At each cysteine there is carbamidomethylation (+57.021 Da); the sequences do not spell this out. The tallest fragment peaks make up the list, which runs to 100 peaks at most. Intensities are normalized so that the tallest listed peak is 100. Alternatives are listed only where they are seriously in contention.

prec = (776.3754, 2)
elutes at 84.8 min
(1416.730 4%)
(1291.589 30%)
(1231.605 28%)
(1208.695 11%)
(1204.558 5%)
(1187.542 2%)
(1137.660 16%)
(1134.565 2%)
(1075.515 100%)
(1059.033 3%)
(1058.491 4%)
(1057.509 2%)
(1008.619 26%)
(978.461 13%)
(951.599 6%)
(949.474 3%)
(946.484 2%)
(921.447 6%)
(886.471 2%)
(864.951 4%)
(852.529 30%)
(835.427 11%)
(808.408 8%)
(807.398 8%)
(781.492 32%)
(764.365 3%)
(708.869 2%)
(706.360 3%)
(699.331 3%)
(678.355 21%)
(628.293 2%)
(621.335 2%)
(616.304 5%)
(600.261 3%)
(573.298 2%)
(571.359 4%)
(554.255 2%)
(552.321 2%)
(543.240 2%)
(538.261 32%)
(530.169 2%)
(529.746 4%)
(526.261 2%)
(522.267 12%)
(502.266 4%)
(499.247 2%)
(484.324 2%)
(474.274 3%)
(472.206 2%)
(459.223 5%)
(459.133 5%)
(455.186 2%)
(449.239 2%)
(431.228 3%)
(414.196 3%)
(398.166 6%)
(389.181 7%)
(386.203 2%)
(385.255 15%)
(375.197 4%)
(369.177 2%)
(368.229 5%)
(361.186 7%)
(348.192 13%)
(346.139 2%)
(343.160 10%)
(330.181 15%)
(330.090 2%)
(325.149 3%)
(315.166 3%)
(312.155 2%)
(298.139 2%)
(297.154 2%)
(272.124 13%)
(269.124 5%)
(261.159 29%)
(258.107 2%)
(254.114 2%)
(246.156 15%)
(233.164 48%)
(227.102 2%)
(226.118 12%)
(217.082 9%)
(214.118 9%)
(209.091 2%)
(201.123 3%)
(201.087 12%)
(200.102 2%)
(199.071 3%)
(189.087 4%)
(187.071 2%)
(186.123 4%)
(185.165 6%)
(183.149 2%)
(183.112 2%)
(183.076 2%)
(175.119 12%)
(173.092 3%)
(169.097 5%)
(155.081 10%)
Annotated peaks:
- y1 +R, 175.12
- y2 +A, 246.16
- y3 +E, 375.20
- y4 +F, 522.27
- y5 +V, 621.34
- y6 +G, 678.36
- y7 +E, 807.40
- y8 +N, 921.45
- y9 +G, 978.46
- y10 +P, 1075.52
- y10++, 538.26
- y11 +E, 1204.56
- y12 +S, 1291.59
- b2 +FL, 261.16
- b3 +S, 348.19
- y10-H2O, 1057.51
- y10-NH3, 1058.49
- y10-NH3++, 529.75
- y11-NH3, 1187.54
- b3-H2O, 330.18
- b4-H2O, 459.22
- a2, 233.16
- int(PG), 155.08
- int(EA-CO), 173.09
- int(EA-H2O), 183.08
- int(LS-H2O), 183.11
- int(EG), 187.07
- int(SE-CO), 189.09
- int(SE-H2O), 199.07
- int(EA), 201.09
- int(LS), 201.12
- int(EP-H2O), 209.09
- int(SE), 217.08
- int(EP), 227.10
- int(PGN), 269.12
- int(EPGN), 398.17
- int(PGNEG), 455.19
- int(PGNEGV), 554.26
- y7 13C, 808.41
Match: FLSEPGNEGVFEAR, high, 99%
Modifications: none; Molecular formula: C69H102N18O23; Cleavages seen: 12 of 13; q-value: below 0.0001; Protein's organism: Ruegeria pomeroyi; Observed mass: 1550.736 Da; Residues the ladder does not order: F1-L2
Probable second peptide in the scan: AAAEAEGVAPISVPIR, 2+, precursor 775.93. Ions: b3 214.12, b4 343.16, y3 385.26, b5 414.20, y4 484.32, b6 543.24, y5 571.36, b7 600.26, b8 699.33, y7 781.49, y8 852.53, y9 951.60, y10 1008.62, y11 1137.66, y12 1208.70

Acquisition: Organisms in this study: Alteromonas macleodii and Ruegeria pomeroyi DSS-3. Recorded for this sample: strain: DSS-3; material: cells; medium: acetate. The digest was prepared with trypsin. MS instrument: Orbitrap Fusion.